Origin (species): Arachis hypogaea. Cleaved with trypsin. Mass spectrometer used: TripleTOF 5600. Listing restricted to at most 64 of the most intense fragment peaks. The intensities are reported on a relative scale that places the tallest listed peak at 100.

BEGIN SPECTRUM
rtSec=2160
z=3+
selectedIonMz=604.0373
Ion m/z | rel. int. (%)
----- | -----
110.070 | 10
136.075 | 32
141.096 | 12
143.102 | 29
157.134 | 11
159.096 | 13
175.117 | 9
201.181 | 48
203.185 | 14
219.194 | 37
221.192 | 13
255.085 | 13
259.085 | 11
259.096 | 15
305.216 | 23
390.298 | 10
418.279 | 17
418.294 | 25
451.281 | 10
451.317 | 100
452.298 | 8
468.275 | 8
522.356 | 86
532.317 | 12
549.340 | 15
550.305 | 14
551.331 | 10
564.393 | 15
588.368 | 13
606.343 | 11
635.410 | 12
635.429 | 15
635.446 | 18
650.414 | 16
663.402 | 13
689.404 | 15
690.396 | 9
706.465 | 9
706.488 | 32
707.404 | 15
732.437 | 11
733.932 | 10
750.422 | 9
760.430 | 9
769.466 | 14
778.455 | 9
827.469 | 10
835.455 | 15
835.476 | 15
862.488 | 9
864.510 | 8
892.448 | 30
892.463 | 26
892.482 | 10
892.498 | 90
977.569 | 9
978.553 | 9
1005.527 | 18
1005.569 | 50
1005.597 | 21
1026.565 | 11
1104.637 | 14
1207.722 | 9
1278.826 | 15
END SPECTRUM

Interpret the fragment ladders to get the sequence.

The neutral mass calculated from the precursor m/z 604.0373 and charge 3+ is 1809.090 Da.

y series, C-terminal end first, starting from the mass of water plus a proton (19.018):
y1 451.317: +432.299 = K(+304.21)
y2 522.356: +71.039 = A
y3 635.446: +113.090 = L/I
y4 706.488: +71.042 = A
From the end of the y ladder to the whole peptide (MH+): 1103.61 = a gap (residues unknown)

b ions: N-terminus first, starting mass one proton (1.007):
b1 418.294: +417.287 = L/I with the terminal +304.21
b2 549.340: +131.046 = M
b4 707.404: +158.064 = a gap consistent with A + S, or G + T
b5 778.455: +71.051 = A
b? 892.482: +114.027 = possibly N, or G + G
b? 1005.569: +113.087 = L/I
b? 1104.637: +99.068 = V

Partial sequence: (+304.21)-LM<gap 158.064>A<gap 114.027>LVALAK(+304.21). Any L could be I.

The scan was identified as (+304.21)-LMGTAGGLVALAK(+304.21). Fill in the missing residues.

The gap of 158.064 is GT, calculated 158.069.
The gap of 114.027 is GG, calculated 114.043.
Whole peptide: calculated 1809.101 Da, measured 1809.090.

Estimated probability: 99%
Annotation:
a1	390.298
b1	418.294
y1	451.317
y2	522.356
b2	549.340
y3	635.446
b4-H2O	689.404
y4	706.488
b4	707.404
b5-H2O	760.430
b5	778.455
b6	835.455
b7	892.482
a8	977.569
b8	1005.569
b9	1104.637